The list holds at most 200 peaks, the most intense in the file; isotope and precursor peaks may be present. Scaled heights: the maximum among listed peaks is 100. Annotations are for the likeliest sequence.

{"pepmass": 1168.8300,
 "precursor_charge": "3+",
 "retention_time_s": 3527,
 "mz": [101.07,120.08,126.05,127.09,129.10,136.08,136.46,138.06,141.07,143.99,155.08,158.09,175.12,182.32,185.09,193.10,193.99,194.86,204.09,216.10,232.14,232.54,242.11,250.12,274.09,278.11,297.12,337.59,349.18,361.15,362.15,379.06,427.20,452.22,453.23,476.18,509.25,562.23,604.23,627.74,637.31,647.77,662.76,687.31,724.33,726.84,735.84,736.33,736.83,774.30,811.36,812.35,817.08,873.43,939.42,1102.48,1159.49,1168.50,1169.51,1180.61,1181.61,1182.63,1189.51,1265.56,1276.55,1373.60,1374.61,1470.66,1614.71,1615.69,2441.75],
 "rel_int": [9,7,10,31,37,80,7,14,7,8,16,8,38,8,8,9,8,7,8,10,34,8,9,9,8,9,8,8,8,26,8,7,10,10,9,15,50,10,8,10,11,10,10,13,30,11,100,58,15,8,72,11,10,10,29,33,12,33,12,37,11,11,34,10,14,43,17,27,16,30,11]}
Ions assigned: 735.84 y14 2+ | 136.08 immonium Y | 811.36 y8 | 509.25 y5 | 1373.60 y13 | 175.12 y1 | 232.14 y2 | 1189.51 y11 | 1102.48 y10 | 127.09 internal PG-CO | 724.33 y7 | 939.42 y9 | 1470.66 y14 | 1374.61 y13 13C | 155.08 internal PG | 1614.71 y16 | 476.18 b5-NH3 | 1276.55 y12 | 687.31 y13 2+ | 1159.49 y23 2+ | 726.84 y14-H2O 2+ | 637.31 y6 | 452.22 y4 | 216.10 internal SQ | 101.07 a1 | 242.11 internal SPG | 278.11 internal NY | 250.12 internal NY-CO | 604.23 b6-NH3 | 185.09 internal SP | 158.09 a2
Possible sequences:
#1 QGGYSQSNYNSPGSGQNYSGPPSSYQSSQGGYGR picked at isotope +1 - likely
Precursor neutral mass: 3503.468 Da (M+1 peak)

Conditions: Sample organism: Homo sapiens. Sample conditions: material: peripheral blood mononuclear cells; treatment: inflammatory stimulation; extract: nuclear proteins; method: Q Exactive LC-MS/MS. Peptides were generated by digestion with trypsin. Acquired with HCD fragmentation.